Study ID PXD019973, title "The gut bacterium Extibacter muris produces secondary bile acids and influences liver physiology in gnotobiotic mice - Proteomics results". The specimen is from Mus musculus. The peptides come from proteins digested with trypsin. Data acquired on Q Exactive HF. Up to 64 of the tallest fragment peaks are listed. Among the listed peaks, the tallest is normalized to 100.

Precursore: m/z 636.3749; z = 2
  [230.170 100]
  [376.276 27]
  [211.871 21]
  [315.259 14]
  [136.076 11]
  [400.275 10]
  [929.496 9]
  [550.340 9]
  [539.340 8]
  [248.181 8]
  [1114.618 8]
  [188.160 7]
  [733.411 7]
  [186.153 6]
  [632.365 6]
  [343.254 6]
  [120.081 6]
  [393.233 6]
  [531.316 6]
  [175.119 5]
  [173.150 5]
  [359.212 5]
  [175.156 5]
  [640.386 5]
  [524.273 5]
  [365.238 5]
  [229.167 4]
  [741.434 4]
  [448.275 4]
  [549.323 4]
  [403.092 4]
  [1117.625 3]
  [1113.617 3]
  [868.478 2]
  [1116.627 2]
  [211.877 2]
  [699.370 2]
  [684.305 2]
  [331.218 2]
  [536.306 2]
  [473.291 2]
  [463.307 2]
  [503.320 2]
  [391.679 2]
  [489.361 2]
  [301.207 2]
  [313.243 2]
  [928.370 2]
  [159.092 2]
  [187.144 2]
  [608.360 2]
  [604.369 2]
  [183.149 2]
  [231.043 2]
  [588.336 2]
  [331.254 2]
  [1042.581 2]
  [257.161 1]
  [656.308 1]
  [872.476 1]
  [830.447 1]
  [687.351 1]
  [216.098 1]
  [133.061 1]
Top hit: [TMT6plex]-IGMTTYK[TMT6plex]
Confidence in the match: near certain, 99%
Modifications: a TMT 6/10/11-plex tag on the N-terminus and a TMT 6/10/11-plex tag on K7; Elemental formula: C52[13C]8H100N10[15N]2O15S; Monoisotopic mass: 1270.7361 Da; Precursor mass error: -0.7 ppm; Intensity explained: 56%; Cleavages seen: 6 of 6; From protein: Cordon-bleu protein-like 1 (Cobll1, Q3UMF0); Protein positions: 812-818; Species: Mus musculus; Neutral mass: 1270.735 Da; Order not fixed by the main ion series: none
What each peak is:
  [230.170 100] cleaved tag
  [376.276 27] y1
  [211.871 21] unknown
  [315.259 14] a1
  [136.076 11] Y immonium
  [400.275 10] b2
  [929.496 9] y6
  [550.340 9] unknown
  [539.340 8] y2
  [248.181 8] unknown
  [1114.618 8] unknown
  [188.160 7] unknown
  [733.411 7] b5
  [186.153 6] unknown
  [632.365 6] b4
  [343.254 6] b1
  [120.081 6] unknown
  [393.233 6] unknown
  [531.316 6] b3
  [175.119 5] unknown
  [173.150 5] unknown
  [359.212 5] unknown
  [175.156 5] unknown
  [640.386 5] y3
  [524.273 5] unknown
  [365.238 5] unknown
  [229.167 4] unknown
  [741.434 4] y4
  [448.275 4] unknown
  [549.323 4] unknown
  [403.092 4] unknown
  [1117.625 3] unknown
  [1113.617 3] unknown
  [868.478 2] unknown
  [1116.627 2] unknown
  [211.877 2] unknown
  [699.370 2] unknown
  [684.305 2] unknown
  [331.218 2] unknown
  [536.306 2] unknown
  [473.291 2] unknown
  [463.307 2] unknown
  [503.320 2] a3
  [391.679 2] unknown
  [489.361 2] unknown
  [301.207 2] unknown
  [313.243 2] unknown
  [928.370 2] unknown
  [159.092 2] unknown
  [187.144 2] unknown
  [608.360 2] unknown
  [604.369 2] a4
  [183.149 2] unknown
  [231.043 2] unknown
  [588.336 2] unknown
  [331.254 2] unknown
  [1042.581 2] unknown
  [257.161 1] unknown
  [656.308 1] unknown
  [872.476 1] y5
  [830.447 1] unknown
  [687.351 1] unknown
  [216.098 1] unknown
  [133.061 1] unknown